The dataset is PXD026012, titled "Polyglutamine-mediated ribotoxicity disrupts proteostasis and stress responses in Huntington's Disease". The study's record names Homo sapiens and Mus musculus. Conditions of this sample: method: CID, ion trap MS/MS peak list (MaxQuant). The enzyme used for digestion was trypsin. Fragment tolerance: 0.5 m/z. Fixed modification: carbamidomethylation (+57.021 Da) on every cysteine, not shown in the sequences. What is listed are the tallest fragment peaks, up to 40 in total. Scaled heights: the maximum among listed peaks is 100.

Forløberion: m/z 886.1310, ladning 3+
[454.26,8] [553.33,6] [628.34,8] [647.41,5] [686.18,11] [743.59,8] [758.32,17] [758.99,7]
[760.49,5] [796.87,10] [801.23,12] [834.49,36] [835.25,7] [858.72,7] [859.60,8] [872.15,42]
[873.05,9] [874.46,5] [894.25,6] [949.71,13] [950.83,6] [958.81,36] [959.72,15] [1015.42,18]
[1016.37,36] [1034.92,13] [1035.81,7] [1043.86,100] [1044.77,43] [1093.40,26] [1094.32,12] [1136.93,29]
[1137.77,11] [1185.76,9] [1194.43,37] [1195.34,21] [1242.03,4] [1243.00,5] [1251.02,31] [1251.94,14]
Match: [Carbamyl]-ILDSVGIEADDDRLNKVISELNGK (85%)
PTMs: carbamylation on the N-terminus; Elemental formula: C112H190N32O42; Mass error: -0.1 ppm; Explained intensity: 59%; Bond coverage: 15 of 23; Order not fixed by the main ion series: R13-K16, S19-K24
Interpreted peaks:
  647.41 y6
  760.49 y7
  859.60 y8
  686.18 y12(2+)
  743.59 y13(2+)
  801.23 y14(2+)
  858.72 y15(2+)
  894.25 y16(2+)
  958.81 y17(2+)
  1015.42 y18(2+)
  1043.86 y19(2+)
  1093.40 y20(2+)
  1136.93 y21(2+)
  758.32 y21(3+)
  1194.43 y22(2+)
  1251.02 y23(2+)
  834.49 y23(3+)
  628.34 b6
  454.26 b4-H2O
  553.33 b5-H2O